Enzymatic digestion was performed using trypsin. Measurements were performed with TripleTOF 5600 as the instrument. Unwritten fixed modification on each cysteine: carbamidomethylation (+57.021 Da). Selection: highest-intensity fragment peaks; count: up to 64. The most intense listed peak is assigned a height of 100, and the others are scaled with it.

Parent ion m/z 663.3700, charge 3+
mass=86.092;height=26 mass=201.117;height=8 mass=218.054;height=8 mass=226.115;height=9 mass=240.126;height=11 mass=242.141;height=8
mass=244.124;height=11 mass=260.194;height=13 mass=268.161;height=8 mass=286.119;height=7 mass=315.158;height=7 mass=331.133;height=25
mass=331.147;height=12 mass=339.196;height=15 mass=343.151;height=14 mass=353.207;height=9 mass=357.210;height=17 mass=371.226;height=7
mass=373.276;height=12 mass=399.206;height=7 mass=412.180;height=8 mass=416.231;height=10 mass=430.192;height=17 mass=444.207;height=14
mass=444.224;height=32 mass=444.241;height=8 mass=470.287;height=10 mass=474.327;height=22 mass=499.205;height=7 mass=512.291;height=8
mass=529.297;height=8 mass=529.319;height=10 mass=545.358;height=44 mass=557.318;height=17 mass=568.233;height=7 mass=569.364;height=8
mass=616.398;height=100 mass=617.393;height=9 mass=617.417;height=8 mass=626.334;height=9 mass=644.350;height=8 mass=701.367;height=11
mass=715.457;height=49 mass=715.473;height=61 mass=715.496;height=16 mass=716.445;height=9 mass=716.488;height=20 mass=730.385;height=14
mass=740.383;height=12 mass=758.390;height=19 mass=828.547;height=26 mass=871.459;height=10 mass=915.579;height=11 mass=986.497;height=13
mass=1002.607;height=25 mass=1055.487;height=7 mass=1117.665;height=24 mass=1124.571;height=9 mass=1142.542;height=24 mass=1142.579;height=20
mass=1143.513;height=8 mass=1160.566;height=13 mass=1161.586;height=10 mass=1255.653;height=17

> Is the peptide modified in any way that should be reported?
No modification to report.

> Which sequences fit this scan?
IGCLLSGGLDSSLVAATLLK (prob. 0.99)

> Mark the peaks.
260.194 [y2], 373.276 [y3], 474.327 [y4], 545.358 [y5], 616.398 [y6], 715.473 [y7], 828.547 [y8], 915.579 [y9], 1002.607 [y10], 1117.665 [y11], 331.147 [b3], 444.224 [b4], 557.318 [b5], 644.350 [b6], 701.367 [b7], 758.390 [b8], 871.459 [b9], 986.497 [b10], 1160.566 [b12], 626.334 [b6-H2O], 740.383 [b8-H2O], 1142.542 [b12-H2O], 1255.653 [b13-H2O], 416.231 [a4], 529.319 [a5], 730.385 [a8], 357.210 [internal-AATL], 371.226 [internal-LLSG]